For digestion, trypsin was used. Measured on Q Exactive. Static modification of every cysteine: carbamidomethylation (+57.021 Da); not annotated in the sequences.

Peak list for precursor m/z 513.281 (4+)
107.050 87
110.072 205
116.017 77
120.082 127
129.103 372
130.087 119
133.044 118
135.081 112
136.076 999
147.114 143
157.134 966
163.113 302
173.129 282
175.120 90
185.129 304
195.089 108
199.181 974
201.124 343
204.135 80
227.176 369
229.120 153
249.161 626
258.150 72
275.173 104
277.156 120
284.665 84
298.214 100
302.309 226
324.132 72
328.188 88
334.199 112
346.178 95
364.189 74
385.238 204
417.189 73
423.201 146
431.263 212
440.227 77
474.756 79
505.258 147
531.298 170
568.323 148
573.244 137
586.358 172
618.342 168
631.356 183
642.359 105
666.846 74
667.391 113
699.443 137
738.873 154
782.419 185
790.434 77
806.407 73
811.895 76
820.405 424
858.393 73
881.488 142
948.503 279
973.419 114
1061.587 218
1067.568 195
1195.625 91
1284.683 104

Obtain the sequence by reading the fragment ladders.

Precursor record: m/z 513.281 | charge 4+ | neutral mass 2049.095 Da.

y series | from C-terminus | start H2O + H+ (19.018):
y1 147.114: +128.096 = K
y2 275.173: +128.059 = Q
y? 431.263: +156.090 = possibly R, or G + V
y? 568.323: +137.060 = H
y? 667.391: +99.068 = V
y? 782.419: +115.028 = D
y? 881.488: +99.069 = V
y? 1067.568: +186.080 = W
y? 1195.625: +128.057 = Q
From the last y ion to the intact peptide (MH+): 854.48 = a gap, not read here

Starting from a proton (1.007), the b series reads from the N-terminus:
b2 227.176: +226.169 = a gap consistent with L/I + L/I
b3 298.214: +71.038 = A

Given the precursor mass, the b ion at 298.214 and the y ion at 1195.625 break bonds that are 557.27 apart: a gap, not read here

Together the steps give [226.169]A[557.27]QWVDVH[156.090]QK, with each open stretch written as its mass.

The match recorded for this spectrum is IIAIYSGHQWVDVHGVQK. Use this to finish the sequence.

226.169 Da is II, whose residues add up to 226.168.
557.27 Da is IYSGH, whose residues add up to 557.260.
156.090 Da is GV, whose residues add up to 156.090.
Whole peptide: calculated 2049.080 Da, measured 2049.095.

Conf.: 99%
Ions assigned:
| m/z | ion |
|---|---|
| 136.076 | Y immonium |
| 199.181 | a2+ |
| 820.405 | y14++ |
| 129.103 | y1-H2O+ |
| 227.176 | b2+ |
| 431.263 | y4+ |
| 110.072 | H immonium |
| 1067.568 | y9+ |
| 782.419 | y7+ |
| 738.873 | y13++ |
| 568.323 | y5+ |
| 147.114 | y1+ |
| 881.488 | y8+ |
| 130.087 | y1-NH3+ |
| 667.391 | y6+ |
| 334.199 | y6++ |
| 275.173 | y2+ |
| 298.214 | b3+ |
| 346.178 | int(IYS-H2O) |
| 1195.625 | y10+ |
| 284.665 | y5++ |
| 811.895 | y14-NH3++ |
| 666.846 | y11++ |
| 364.189 | int(IYS) |